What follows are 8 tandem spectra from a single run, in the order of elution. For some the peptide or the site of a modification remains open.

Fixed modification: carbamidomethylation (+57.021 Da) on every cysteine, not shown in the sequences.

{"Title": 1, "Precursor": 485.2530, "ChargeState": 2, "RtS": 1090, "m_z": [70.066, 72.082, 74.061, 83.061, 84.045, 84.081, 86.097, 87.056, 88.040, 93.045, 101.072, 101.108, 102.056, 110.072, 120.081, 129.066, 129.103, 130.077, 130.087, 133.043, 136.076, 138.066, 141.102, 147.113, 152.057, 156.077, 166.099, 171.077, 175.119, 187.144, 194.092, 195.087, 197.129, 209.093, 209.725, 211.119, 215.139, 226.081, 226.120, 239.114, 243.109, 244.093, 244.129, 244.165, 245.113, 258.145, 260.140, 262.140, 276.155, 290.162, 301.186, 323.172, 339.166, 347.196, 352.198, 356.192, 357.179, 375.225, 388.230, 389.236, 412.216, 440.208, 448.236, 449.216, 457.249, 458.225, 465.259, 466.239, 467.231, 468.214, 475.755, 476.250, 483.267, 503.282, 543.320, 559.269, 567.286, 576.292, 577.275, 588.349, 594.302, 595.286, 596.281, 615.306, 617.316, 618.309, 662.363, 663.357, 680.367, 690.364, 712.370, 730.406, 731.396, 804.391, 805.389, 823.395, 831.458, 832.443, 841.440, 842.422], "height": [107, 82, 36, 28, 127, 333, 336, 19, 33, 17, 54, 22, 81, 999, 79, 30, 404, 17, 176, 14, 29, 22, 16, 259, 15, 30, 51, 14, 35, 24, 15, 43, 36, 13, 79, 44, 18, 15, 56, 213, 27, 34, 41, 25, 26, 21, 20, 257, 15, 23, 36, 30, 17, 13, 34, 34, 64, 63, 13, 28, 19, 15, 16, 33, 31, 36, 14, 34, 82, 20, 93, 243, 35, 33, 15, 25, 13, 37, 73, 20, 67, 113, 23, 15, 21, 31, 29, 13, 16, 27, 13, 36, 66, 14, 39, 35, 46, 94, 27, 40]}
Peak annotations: immonium H 110.072, y1-H2O 129.103, immonium L/I 86.097, immonium K-NH3 84.081, y1 147.113, y2 262.140, parent-H2O²⁺ 476.250, b2 239.114, y1-NH3 130.087, immonium Q-NH3 84.045, b5 595.286, y7 832.443, b4 467.231, b5-H2O 577.275, y6 731.396, int. LN[+0.9840]Q 357.179, y3 375.225, immonium Q 101.072, a2 211.119, y2-H2O 244.129, b7-H2O 805.389, int. TL-H2O 197.129, immonium T 74.061, int. TLN[+0.9840]Q 458.225, b7 823.395, int. N[+0.9840]Q 244.093, b3 352.198, b4-H2O 449.216, y4 503.282, immonium D 88.040, y5 618.309, b6-H2O 690.364, y2-NH3 245.113, int. TL-CO 187.144, immonium K 101.108, int. TL 215.139, a5 567.286
Best candidate: HTLN[+0.9840]QIDK
Match confidence: 95%
Mass error: -1.3 ppm

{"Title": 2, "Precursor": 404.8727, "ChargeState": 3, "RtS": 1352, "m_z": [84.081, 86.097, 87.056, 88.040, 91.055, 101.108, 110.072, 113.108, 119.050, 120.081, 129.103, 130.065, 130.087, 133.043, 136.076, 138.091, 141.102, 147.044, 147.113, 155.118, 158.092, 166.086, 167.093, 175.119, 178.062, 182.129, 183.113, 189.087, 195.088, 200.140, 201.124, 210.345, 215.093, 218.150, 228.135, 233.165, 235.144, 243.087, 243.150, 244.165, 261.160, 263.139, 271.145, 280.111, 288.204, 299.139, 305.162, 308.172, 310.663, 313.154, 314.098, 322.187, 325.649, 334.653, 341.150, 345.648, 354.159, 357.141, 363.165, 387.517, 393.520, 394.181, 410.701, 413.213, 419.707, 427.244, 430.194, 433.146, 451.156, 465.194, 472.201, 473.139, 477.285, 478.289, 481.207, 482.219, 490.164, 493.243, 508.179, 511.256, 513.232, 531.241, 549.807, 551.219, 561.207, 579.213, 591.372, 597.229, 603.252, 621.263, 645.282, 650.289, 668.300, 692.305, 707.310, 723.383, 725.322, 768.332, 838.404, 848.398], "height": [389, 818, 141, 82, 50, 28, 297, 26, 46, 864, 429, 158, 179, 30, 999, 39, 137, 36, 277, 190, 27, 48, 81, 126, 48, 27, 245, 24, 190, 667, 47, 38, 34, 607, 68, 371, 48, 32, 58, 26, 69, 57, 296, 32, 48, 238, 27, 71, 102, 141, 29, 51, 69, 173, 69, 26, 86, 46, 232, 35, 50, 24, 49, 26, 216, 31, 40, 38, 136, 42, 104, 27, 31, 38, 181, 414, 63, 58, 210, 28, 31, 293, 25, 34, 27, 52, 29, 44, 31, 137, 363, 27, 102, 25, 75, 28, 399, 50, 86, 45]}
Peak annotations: immonium F 120.081, immonium L/I 86.097, a2 200.140, y2 218.150, y1-H2O 129.103, y7 725.322, immonium K-NH3 84.081, int. LF-CO 233.165, immonium H 110.072, y5 531.241, y1 147.113, y7²⁺ 363.165, y8²⁺ 419.707, int. GH 195.088, y1-NH3 130.087, y6²⁺ 334.653, a1 87.056, int. HTD[-18.0106]D 451.156, y6 668.300, y7-H2O²⁺ 354.159, y8 838.404, immonium D 88.040, y3²⁺ 167.093, y7-H2O 707.310, int. LGH 308.172, int. LF 261.160, y6-H2O²⁺ 325.649, b2 228.135, y9²⁺ 493.243, y8-H2O²⁺ 410.701, y2-NH3 201.124, y4 430.194, y5-H2O 513.232, int. TD[-18.0106]D 314.098, immonium K 101.108, y6-H2O 650.289
Best candidate: NLFLGHTD[-18.0106]DAK
Match confidence: 50%
Other possibilities: NLFLGHTDD[-18.0106]AK [25%]; NLFLGHT[-18.0106]DDAK [15%]
Positional isomers that this scan does not fully resolve.

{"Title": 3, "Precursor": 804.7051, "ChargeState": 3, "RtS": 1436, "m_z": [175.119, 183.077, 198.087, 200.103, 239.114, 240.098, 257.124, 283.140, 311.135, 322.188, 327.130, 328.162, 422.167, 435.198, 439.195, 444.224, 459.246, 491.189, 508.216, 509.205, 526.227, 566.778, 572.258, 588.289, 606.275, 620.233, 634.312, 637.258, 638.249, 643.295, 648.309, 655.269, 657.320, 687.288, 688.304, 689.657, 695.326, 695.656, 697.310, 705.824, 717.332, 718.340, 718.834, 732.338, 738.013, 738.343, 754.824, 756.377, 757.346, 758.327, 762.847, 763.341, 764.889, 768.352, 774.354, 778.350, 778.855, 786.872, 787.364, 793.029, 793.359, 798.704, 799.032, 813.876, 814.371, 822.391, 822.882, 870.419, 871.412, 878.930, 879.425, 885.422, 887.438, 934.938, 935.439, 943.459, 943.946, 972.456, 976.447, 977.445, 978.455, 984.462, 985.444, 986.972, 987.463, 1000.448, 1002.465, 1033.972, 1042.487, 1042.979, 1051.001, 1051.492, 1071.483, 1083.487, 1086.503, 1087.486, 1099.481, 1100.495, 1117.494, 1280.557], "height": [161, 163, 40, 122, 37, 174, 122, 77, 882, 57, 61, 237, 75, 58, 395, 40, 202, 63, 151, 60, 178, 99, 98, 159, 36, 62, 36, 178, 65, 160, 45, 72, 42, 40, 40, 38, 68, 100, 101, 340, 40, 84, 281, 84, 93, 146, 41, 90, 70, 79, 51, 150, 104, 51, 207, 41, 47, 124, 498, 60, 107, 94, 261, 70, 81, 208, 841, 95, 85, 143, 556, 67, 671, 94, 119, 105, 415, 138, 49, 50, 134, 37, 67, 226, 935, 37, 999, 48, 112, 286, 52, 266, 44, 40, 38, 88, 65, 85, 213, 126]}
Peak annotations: no ion series assigned
Best candidate: no peptide assigned

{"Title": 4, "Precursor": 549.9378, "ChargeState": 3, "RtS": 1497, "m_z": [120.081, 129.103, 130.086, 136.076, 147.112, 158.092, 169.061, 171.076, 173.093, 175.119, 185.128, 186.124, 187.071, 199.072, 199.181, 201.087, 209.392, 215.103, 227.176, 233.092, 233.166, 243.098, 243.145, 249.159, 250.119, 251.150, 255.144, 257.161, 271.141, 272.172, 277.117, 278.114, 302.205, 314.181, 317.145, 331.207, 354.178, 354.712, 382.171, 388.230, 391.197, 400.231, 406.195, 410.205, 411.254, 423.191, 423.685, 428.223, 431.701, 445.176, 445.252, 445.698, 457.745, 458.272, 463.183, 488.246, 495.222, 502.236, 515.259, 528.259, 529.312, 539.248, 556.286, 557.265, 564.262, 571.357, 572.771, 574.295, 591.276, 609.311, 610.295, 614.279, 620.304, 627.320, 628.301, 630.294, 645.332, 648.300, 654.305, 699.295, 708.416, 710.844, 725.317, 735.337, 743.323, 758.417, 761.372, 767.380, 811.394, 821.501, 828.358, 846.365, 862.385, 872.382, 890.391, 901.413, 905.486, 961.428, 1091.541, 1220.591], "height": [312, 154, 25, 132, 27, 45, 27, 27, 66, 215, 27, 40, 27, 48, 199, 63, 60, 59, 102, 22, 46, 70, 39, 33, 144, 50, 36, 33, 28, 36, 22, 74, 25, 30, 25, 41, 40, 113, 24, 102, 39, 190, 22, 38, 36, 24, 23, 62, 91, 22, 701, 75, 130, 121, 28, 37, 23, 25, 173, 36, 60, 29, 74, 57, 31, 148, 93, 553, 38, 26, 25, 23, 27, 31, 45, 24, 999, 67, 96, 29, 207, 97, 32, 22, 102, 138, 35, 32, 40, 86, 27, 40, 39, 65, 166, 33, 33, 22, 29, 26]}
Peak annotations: y7 645.332, y5 445.252, y6 574.295, immonium F 120.081, y1 175.119, b8 890.391, y8 758.417, y4 388.230, b7 743.323, b8²⁺ 445.698, y6-H2O 556.286, b2 243.098, int. AE-CO 173.093, b8-H2O 872.382, int. AE 201.087, y5-NH3 428.223, a2 215.103, y1-NH3 158.092, y7-NH3 628.301, y3 331.207, int. GK 186.124, b4-H2O 410.205, y9 905.486, y2-NH3 257.161, b7-H2O 725.317, y7-H2O 627.320, y3-NH3 314.181, b5-H2O 539.248, y11 1091.541, int. GGGV 271.141, int. EGEF 463.183, int. IA 185.128, int. EG-H2O 169.061, int. EG 187.071, y12 1220.591, b9²⁺ 502.236, b6 614.279, int. EF 277.117
Best candidate: [+26.0157]-TDGKEGEFIAEGGGVR
Match confidence: 85%
Other possibilities: other [15%]
Mass error: +0.9 ppm

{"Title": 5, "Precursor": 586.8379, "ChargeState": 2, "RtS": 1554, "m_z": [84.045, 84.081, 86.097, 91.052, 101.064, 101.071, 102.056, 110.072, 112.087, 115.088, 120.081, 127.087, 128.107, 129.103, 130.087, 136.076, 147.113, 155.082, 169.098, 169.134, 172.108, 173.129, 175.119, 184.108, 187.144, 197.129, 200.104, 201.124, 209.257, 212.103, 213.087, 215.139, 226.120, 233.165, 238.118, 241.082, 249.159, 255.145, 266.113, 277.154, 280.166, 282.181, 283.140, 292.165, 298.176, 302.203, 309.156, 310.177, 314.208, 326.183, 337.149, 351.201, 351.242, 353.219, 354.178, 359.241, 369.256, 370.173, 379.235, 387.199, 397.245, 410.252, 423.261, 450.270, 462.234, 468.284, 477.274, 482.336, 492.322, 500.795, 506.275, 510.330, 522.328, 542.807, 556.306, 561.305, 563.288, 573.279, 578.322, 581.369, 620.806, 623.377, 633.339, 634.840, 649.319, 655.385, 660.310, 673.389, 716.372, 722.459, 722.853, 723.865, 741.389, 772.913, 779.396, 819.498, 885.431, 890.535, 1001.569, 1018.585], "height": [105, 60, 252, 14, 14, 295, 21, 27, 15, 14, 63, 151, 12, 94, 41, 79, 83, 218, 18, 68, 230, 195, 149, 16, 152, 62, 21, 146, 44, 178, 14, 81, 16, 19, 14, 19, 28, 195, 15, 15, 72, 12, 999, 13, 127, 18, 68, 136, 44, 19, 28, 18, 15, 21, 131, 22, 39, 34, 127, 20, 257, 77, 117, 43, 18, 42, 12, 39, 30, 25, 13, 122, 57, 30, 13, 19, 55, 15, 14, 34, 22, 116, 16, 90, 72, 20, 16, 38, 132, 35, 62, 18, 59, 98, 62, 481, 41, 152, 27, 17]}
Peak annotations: b3 283.140, y7 819.498, immonium Q 101.071, int. PVTV 397.245, immonium L/I 86.097, int. QA-CO 172.108, b2 155.082, int. VT-CO 173.129, a3 255.145, y8 890.535, a2 127.087, int. VT 201.124, y2 310.177, b4 354.178, int. PVT 298.176, int. PVTVI 510.330, y3 423.261, y5 623.377, immonium Q-NH3 84.045, y1-H2O 129.103, y1 147.113, immonium Y 136.076, y7²⁺ 410.252, int. PVT-H2O 280.166, int. PV-CO 169.134, int. PV 197.129, immonium K-NH3 84.081, y4 522.328, int. TVI 314.208, y1-NH3 130.087, int. PVTVIY 673.389, b4-NH3 337.149, int. IY-CO 249.159, y9-NH3 1001.569, y9-H2O²⁺ 500.795, int. QA 200.104, a4 326.183, int. AP 169.098, y9 1018.585, b7-H2O 633.339, int. IY 277.154, b3-NH3 266.113, parent-NH3²⁺ 578.322, y2-H2O 292.165, int. TVIY 477.274
Best candidate: [+26.0157]-AGQAPVTVIYK
Match confidence: 85%
Other possibilities: other [15%]
Mass error: +1.0 ppm

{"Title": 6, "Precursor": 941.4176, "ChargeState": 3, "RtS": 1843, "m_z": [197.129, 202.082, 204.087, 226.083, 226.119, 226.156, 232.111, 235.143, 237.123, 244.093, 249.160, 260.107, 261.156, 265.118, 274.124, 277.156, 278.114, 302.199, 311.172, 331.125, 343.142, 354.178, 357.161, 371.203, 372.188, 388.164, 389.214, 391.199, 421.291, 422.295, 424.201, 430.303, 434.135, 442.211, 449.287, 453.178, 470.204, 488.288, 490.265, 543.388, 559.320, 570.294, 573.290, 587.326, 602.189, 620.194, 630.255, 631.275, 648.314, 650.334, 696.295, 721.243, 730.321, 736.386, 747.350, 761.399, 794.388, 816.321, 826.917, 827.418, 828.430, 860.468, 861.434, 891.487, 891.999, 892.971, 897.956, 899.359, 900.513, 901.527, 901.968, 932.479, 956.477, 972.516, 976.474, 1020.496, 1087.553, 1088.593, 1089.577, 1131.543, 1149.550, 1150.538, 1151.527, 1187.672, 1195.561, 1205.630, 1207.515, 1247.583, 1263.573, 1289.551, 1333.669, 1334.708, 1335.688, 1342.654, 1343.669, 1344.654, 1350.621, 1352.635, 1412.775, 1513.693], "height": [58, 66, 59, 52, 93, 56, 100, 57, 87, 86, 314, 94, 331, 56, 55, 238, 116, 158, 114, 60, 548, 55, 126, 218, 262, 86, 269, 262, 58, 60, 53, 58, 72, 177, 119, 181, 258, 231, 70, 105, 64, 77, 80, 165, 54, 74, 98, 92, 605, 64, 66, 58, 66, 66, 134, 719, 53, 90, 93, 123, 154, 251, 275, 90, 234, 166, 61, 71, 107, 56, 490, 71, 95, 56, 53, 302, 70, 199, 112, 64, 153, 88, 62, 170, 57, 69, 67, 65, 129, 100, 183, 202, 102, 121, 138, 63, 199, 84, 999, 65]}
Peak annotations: y6 761.399, y5 648.314, y2 261.156, a2 249.160, y8 1020.496, y3 389.214, b3 391.199, y3-NH3 372.188, y7 860.468, b2 277.156, y4 488.288, y3-H2O 371.203, y11 1350.621, b5 587.326, y9 1149.550, b6 747.350, y10 1263.573, int. PVC 357.161, int. NPV 311.172, b12-H2O 1289.551, int. PVCGTD 630.255, int. CVQ 388.164, b5-NH3 570.294, int. CGTD 434.135, b6-NH3 730.321, y12 1513.693, y9-H2O 1131.543, int. SNE 331.125
Best candidate: IYNPVCGTDGETYSNECVLCVQNK isolated at M+2
Match confidence: 99%

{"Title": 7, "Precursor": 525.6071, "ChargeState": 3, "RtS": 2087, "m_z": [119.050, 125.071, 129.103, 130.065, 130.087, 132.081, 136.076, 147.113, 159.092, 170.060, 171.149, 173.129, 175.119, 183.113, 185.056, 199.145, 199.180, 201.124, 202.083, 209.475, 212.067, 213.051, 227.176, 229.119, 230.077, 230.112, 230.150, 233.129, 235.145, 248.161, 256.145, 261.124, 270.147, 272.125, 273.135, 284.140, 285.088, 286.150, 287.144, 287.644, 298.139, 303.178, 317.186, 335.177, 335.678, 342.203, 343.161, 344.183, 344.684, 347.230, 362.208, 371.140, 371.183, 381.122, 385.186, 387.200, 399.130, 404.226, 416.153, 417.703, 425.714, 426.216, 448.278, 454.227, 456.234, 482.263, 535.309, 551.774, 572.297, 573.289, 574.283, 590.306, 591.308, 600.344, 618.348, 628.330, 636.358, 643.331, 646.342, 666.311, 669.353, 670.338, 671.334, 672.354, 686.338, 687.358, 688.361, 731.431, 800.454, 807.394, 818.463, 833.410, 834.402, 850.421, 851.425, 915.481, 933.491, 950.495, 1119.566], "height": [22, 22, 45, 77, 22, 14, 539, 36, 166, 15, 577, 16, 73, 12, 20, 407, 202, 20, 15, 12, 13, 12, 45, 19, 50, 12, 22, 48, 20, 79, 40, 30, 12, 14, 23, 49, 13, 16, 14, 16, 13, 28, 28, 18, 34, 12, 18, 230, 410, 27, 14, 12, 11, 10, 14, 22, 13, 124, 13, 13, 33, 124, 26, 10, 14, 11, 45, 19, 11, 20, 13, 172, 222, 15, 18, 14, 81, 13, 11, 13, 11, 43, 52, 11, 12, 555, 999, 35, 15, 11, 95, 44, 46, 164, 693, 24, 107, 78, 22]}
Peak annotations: no ion series assigned
Best candidate: unassigned

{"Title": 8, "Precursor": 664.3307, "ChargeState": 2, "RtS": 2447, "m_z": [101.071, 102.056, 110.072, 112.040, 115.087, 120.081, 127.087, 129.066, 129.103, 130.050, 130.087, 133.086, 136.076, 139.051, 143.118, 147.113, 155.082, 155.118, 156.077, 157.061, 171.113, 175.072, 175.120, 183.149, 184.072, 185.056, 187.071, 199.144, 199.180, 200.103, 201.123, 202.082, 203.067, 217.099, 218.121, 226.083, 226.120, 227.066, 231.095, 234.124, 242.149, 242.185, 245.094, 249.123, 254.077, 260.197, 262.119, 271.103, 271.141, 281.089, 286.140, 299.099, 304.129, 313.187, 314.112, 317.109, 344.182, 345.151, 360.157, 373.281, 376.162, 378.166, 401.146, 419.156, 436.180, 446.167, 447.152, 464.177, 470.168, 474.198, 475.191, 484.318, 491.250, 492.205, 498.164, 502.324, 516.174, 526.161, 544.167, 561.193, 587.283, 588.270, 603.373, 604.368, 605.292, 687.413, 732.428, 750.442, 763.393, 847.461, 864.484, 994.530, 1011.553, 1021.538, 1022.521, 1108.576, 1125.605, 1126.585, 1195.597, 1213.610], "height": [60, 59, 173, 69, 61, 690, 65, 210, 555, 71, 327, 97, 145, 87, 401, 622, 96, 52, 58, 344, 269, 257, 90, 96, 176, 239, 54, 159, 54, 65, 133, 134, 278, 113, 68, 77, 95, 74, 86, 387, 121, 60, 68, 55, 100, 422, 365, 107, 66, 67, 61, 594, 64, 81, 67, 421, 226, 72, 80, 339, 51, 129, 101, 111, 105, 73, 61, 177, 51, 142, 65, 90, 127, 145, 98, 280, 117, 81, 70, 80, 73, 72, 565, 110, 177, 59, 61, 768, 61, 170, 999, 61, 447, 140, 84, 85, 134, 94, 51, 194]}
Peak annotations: y7 864.484, y6 750.442, immonium F 120.081, y1 147.113, b3-H2O 299.099, y5 603.373, y1-H2O 129.103, y8 1011.553, y2 260.197, b3 317.109, int. FN-CO 234.124, int. FN 262.119, y3 373.281, y1-NH3 130.087, y4 502.324, int. SN[+0.9840] 203.067, int. SN[+0.9840]-CO 175.072, b2-NH3 185.056, int. TEL 344.182, y10 1213.610, b4 464.177, b2-H2O 184.072, y7-NH3 847.461, b2 202.082, int. FTE 378.166, int. FTEL 491.250, a4 436.180, y9 1126.585, y4-H2O 484.318, y9-H2O 1108.576, int. FTE-H2O 360.157, b5-NH3 561.193, b4-H2O 446.167, y8-NH3 994.530, b4-NH3 447.152, y6-H2O 732.428, y2-H2O 242.185, immonium E 102.056, int. FT 249.123, y10-H2O 1195.597
Best candidate: NSN[+0.9840]FNFTELLK
Match confidence: 90%
Other possibilities: N[+0.9840]SNFNFTELLK [5%]
Positional isomers that this scan does not fully resolve.
Mass error: +1.0 ppm

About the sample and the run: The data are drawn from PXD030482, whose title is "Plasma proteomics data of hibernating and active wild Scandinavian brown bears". In terms of species, the sample is from Ursus arctos arctos. Digest: trypsin. Fragmentation: HCD; instrument: Q Exactive HF.